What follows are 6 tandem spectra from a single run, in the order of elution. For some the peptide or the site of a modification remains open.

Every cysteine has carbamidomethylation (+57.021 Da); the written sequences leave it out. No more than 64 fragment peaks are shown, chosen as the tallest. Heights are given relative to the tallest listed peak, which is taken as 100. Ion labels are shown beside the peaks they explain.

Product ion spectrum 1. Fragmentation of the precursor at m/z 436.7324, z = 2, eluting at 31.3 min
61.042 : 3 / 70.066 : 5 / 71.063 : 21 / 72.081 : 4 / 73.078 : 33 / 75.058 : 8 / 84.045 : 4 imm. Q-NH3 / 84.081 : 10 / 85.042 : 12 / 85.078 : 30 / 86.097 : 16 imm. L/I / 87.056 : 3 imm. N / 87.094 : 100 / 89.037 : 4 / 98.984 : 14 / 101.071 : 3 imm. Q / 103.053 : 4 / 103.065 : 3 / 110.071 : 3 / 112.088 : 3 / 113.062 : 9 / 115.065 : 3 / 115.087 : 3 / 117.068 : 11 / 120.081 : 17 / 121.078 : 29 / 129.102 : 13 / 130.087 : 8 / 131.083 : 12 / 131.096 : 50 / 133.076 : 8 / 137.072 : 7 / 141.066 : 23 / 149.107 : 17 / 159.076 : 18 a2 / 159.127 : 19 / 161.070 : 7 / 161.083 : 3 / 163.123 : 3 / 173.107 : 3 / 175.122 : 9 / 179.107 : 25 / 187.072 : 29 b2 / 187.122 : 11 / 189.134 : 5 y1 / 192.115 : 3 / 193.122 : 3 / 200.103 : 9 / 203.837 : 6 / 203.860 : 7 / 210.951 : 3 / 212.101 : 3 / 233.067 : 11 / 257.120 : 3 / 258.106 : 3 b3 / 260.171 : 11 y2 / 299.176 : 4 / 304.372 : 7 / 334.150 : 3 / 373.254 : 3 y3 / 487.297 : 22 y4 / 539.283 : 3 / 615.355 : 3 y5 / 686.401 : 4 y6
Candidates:
- ADAQNLAR[Methyl] (prob. 0.75)
- something unlisted (prob. 0.25)

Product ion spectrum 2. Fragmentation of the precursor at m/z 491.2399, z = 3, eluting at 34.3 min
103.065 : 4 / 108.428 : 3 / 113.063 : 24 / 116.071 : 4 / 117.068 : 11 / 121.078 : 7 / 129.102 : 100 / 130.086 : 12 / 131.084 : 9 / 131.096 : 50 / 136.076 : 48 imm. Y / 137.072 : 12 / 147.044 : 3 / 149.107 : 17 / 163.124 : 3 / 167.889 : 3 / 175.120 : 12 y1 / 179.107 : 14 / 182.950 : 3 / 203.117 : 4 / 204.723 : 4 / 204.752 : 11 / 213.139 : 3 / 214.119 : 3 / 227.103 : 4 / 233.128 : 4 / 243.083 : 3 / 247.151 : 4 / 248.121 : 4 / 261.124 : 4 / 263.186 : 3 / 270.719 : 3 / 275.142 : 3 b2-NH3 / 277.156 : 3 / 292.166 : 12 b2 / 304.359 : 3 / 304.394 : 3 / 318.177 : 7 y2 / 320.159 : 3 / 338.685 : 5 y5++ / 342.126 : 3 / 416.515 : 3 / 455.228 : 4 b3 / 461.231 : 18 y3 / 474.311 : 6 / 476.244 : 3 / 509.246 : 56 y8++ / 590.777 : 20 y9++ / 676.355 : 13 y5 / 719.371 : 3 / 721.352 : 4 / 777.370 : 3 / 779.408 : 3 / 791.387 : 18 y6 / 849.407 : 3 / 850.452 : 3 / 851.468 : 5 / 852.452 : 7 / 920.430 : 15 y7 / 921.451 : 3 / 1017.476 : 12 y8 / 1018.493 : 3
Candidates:
- YKYPEDSKE[Methyl]E[Methyl]R (prob. 0.90)
Mods: methylation on E9 and methylation on E10 | Intensity explained: 38% | From protein: Transglutaminase (AGAP009099, D2K8K8)

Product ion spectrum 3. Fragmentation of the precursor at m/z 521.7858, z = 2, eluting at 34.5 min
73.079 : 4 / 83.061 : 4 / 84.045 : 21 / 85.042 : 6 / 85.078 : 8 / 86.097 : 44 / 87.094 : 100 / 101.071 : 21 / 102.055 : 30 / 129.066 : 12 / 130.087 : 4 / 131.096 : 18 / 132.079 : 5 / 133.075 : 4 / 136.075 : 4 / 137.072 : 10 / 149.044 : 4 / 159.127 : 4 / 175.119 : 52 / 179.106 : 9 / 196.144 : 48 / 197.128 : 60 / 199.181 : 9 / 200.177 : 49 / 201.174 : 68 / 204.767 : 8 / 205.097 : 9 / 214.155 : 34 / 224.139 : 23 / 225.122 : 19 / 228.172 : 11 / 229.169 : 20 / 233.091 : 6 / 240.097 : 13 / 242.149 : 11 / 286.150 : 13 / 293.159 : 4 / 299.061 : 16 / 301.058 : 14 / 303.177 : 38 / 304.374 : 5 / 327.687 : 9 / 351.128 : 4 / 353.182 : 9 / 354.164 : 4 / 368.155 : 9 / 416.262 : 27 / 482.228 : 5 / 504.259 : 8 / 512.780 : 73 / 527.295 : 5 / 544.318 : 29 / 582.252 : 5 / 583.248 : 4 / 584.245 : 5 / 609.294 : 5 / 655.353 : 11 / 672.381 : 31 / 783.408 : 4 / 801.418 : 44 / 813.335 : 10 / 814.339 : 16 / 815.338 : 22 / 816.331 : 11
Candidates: unidentified

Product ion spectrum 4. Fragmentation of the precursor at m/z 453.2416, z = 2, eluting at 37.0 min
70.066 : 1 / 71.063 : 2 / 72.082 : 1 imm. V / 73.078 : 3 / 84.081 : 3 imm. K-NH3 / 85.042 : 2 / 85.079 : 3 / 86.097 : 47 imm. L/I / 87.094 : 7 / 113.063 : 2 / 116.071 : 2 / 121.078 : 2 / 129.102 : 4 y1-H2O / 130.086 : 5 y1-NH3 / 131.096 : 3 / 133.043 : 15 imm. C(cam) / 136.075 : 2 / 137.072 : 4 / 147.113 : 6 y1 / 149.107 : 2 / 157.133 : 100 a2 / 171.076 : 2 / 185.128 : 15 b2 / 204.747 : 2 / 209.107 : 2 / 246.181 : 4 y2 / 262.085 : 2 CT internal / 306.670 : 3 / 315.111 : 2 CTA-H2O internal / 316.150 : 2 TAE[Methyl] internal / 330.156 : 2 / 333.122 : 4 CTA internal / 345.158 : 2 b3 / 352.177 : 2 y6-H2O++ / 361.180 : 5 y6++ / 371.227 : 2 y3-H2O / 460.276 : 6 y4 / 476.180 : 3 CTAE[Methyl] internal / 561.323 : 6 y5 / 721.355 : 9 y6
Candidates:
- AICTAE[Methyl]VK (prob. 0.90)
Mods: methylation on E6 | Intensity explained: 84% | From protein: Transglutaminase (AGAP009099, D2K8K8)

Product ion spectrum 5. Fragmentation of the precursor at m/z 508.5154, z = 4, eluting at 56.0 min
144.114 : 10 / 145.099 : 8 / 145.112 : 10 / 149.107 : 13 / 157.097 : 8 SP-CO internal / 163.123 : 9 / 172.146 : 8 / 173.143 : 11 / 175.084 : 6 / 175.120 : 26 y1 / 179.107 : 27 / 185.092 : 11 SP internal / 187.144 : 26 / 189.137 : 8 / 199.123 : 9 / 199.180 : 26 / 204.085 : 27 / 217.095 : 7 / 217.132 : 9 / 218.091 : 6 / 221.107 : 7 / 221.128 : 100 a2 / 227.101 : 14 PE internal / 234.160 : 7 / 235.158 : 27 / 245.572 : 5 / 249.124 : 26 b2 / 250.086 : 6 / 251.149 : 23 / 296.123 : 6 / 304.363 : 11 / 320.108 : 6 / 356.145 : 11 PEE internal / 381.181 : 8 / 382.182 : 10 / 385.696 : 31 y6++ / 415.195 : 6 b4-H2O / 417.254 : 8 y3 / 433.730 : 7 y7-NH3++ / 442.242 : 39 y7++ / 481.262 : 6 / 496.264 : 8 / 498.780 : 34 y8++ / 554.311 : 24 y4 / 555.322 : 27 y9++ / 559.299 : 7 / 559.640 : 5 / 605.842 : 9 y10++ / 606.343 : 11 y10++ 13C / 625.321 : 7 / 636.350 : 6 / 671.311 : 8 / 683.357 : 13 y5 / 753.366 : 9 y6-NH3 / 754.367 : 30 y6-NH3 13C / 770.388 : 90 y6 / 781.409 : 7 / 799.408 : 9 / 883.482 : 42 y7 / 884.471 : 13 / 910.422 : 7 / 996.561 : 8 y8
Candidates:
- TFSPEEQTLILSEHNKR at M+2 (prob. 0.98)
Mods: none | Intensity explained: 58% | From protein: Venom allergen-1 (1277030, Q7Q5I3)

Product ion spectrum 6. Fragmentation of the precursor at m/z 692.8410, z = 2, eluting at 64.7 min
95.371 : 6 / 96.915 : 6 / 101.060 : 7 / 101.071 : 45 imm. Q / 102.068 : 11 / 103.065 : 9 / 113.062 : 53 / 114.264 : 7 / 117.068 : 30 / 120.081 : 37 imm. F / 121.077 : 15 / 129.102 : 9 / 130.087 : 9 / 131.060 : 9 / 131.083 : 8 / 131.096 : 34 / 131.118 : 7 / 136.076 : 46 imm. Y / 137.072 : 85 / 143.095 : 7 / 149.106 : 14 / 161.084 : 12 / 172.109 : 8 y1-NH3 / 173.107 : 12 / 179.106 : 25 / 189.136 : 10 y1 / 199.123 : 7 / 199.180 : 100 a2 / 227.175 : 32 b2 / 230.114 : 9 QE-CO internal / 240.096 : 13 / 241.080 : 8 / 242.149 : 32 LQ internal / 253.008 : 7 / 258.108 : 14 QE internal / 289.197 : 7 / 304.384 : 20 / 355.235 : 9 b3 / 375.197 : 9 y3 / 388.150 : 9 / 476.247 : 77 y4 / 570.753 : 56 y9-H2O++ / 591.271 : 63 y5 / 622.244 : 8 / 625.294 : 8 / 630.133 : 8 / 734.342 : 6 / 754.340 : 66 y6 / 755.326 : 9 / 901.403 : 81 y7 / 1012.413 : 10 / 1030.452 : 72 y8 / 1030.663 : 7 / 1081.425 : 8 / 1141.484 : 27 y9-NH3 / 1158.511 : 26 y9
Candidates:
- ILQEFYDTGER[Methyl] (prob. 0.70)
- ILQEFYDTGE[Methyl]R (prob. 0.15)
Same sequence; the site is what is uncertain.
From protein: Transglutaminase (AGAP009099, D2K8K8)

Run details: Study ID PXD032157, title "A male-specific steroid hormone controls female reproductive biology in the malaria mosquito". The sample material stems from Anopheles gambiae str. PEST. Recorded for this sample: material: female atrium (lower reproductive tract); treatment: mated to unlabelled male; time: 24 hours post-mating; extract: pellet (insoluble fraction). Proteolytic enzyme: trypsin. The spectra come from Q Exactive HF, and fragmentation was by HCD.